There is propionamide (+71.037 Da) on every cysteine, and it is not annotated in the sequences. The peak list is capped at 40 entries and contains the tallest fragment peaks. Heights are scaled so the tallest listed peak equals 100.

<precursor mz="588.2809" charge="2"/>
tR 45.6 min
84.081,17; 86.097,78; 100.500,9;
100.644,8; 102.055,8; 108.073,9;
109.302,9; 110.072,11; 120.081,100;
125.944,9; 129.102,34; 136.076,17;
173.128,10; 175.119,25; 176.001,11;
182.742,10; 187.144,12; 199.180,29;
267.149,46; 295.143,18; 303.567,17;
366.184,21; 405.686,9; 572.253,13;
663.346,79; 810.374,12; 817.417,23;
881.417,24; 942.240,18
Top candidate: FFAM(ox)PYVER [99%]
Modified residues: oxidation on M4
Monoisotopic mass: 1174.5481 Da
Share of listed intensity explained: 54%
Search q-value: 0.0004
Taxon: Bos taurus
Order not fixed by the main ion series: P5-E8
Interpreted peaks: imm. E (102.055), imm. F (120.081), imm. Y (136.076), y(1) (175.119), a(2) (267.149), b(2) (295.143), b(3) (366.184), y(5) (663.346), y(6) (810.374), y(7)-CH4SO (817.417), y(7) (881.417)

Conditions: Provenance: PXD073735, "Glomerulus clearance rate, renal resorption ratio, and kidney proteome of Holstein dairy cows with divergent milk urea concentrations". Species of origin: Bos taurus. The sample: strain: German Holstein; material: kidney cortex and medulla; medium: total mixed ration, 15% crude protein. Protein digestion was performed with trypsin. MS/MS acquired on Q Exactive HF.